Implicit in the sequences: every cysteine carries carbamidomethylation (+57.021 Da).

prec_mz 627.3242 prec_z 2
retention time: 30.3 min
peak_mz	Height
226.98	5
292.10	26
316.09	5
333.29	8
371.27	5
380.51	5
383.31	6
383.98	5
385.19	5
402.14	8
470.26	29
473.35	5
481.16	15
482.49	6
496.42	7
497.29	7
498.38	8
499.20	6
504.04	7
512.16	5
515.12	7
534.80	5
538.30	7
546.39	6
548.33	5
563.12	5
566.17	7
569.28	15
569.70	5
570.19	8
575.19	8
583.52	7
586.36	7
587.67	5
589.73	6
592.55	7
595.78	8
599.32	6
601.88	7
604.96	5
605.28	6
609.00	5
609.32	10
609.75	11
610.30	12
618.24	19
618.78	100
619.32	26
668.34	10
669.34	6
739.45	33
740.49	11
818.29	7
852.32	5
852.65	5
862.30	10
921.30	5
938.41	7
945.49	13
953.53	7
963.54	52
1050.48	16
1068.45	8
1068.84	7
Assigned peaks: {"y3 +EGK": 333.29, "y4 +H": 470.26, "y5 +V": 569.28, "y6 +V": 668.34, "y7 +A": 739.45, "y9 +TI": 953.53, "y10 +D": 1068.45, "y10(2+)": 534.80, "b4": 402.14, "b6 +IA": 586.36, "b10": 1050.48, "y3-NH3": 316.09, "b4-NH3": 385.19, "precursor-H2O(2+)": 618.78, "y6 M+1": 669.34, "y7 M+1": 740.49}
Leading candidate: NADTIAVVHEGK
Confidence: 99%
Other contenders: none found
Modifications: none
Molecular formula: C53H88N16O19
Precursor mass error: -5.8 ppm
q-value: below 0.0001
Source protein: Bile salt export pump (AB1Y20_022868, A0AB34JDX3)
Position in protein: 651-662
Protein's organism: Prymnesium parvum
Order not shown by the fragments: N1-A2, G11-K12

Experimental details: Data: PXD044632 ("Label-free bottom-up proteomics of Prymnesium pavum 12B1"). organism=Prymnesium parvum. Conditions of this sample: strain: 12B1; material: lyophilized cell pellet; extract: tryptic peptides (urea/SDS lysate). The digestion used trypsin. Instrument: Orbitrap Fusion; fragmentation: CID. Fragment m/z values are accurate only to about 0.5.